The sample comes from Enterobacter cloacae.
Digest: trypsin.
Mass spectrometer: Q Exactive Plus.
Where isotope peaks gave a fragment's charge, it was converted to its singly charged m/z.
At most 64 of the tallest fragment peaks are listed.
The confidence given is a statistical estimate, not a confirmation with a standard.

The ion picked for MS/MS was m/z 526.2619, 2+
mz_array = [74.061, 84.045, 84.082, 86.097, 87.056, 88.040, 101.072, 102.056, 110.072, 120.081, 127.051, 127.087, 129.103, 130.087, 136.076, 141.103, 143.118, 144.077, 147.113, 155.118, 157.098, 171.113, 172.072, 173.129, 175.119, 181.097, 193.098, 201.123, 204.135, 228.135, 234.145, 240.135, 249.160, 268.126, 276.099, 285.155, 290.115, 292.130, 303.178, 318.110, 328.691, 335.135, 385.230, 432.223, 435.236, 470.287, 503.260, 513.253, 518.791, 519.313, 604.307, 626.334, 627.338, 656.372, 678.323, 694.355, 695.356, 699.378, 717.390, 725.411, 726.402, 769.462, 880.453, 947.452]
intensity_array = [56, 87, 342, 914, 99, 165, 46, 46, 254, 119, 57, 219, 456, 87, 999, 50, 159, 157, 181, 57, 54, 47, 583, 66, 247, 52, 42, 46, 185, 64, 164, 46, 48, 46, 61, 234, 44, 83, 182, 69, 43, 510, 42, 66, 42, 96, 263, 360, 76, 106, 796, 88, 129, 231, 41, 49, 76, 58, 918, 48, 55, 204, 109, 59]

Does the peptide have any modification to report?
Negative.

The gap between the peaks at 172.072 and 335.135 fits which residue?
The match is tyrosine (Y): gap 163.063, residue mass 163.063.

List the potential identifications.
NGYLTAEQR
Estimated confidence: high, 99%

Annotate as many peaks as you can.
Y immonium 136.076; y(6) 717.390; L/I immonium 86.097; y(5) 604.307; b(2) 172.072; b(3) 335.135; y(4) 503.260; y(1) 175.119; y(2) 303.178; a(2) 144.077; y(7) 880.453; a(1) 87.056; E-H2O immonium 84.045; b(3)-NH3 318.110; y(3) 432.223; y(6)-H2O 699.378; T immonium 74.061; E immonium 102.056; Q immonium 101.072

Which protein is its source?
Pantothenate synthetase (panC, A0AB37VJW8), residues 190 to 198.

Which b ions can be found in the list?
b2 and b3.

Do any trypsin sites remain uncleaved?
Missed sites: 0.